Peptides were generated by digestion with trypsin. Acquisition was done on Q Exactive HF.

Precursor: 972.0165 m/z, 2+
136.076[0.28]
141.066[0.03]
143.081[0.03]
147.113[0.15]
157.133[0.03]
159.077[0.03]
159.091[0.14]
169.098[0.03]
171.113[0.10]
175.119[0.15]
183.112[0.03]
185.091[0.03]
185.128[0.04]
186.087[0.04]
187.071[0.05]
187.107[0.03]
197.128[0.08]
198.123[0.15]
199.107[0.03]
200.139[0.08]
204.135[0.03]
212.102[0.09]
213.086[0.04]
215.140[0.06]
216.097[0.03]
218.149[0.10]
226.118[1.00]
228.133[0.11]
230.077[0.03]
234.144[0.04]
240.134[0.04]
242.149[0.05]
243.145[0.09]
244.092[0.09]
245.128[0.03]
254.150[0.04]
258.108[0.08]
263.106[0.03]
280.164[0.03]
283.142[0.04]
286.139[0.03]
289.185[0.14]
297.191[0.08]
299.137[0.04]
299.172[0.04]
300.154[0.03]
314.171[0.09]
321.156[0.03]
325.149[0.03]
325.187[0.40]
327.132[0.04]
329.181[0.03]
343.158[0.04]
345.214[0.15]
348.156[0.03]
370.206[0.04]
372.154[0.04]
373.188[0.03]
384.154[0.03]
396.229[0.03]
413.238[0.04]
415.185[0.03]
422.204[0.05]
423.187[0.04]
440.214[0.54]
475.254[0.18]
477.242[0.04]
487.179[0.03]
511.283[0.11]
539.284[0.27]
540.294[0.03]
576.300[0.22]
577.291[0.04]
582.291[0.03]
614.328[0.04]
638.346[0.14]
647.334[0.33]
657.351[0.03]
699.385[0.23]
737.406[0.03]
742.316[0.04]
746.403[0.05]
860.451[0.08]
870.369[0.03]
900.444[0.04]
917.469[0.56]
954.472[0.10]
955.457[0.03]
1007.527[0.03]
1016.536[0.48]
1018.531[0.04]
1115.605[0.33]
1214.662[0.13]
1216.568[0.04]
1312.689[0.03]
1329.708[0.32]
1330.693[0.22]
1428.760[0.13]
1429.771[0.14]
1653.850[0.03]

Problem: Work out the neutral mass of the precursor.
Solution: 1942.018 Da [(m/z − 1.00728) × 2].

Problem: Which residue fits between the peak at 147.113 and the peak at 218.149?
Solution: That is a gap of 71.036, so it matches alanine (A) (residue mass 71.037).

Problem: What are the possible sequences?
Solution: AAFPQVDVVVGNVATGEAAK - 99%

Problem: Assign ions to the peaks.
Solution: 147.113 = y_1; 218.149 = y_2; 289.185 = y_3; 475.254 = y_5; 576.300 = y_6; 647.334 = y_7; 746.403 = y_8; 860.451 = y_9; 917.469 = y_10; 1016.536 = y_11; 1115.605 = y_12; 1214.662 = y_13; 1329.708 = y_14; 1428.760 = y_15; 143.081 = b_2; 614.328 = b_6; 200.139 = y_2-H2O; 900.444 = y_10-NH3; 258.108 = int. GEA; 314.171 = int. VDV; 325.187 = int. PQV; 329.181 = int. VATG; 370.206 = int. VVGN; 373.188 = int. FPQ; 413.238 = int. VDVV; 440.214 = int. PQVD; 539.284 = int. PQVDV; 638.346 = int. PQVDVV; 1429.771 = y_15 isotope

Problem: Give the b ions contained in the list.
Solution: b2 and b6.